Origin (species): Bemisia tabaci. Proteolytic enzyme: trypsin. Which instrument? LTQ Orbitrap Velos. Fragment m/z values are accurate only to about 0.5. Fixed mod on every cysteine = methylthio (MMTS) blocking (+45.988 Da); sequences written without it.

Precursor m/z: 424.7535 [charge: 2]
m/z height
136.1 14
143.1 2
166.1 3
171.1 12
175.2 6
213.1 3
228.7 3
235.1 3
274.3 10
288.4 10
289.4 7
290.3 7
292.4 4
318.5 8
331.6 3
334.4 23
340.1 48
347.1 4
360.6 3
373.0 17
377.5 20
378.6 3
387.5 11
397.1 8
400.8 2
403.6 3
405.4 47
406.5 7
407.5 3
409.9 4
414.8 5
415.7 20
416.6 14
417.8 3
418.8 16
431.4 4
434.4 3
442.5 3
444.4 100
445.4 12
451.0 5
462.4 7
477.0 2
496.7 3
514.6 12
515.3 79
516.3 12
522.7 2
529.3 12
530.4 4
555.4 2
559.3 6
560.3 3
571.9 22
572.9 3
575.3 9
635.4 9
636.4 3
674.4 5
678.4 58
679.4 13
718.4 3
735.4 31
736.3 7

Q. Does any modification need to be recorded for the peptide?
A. Modifications to report: none.

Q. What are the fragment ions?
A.
444.4 → y4
515.3 → y5
678.4 → y6
340.1 → y6^2
405.4 → b4
735.4 → y7
334.4 → b3
415.7 → p-18^2
136.1 → imm. Y
679.4 → y6 M+1
516.3 → y5 M+1
445.4 → y4 M+1
171.1 → b2
387.5 → y3
274.3 → y2
575.3 → b6
406.5 → b4 M+1
736.3 → y7 M+1
462.4 → b5
175.2 → y1
674.4 → b7
718.4 → y7-17
143.1 → a2

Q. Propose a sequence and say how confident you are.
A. LGYAGIVR, probability 99%

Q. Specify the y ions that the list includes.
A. y1, y2, y3, y4, y5, y6 and y7.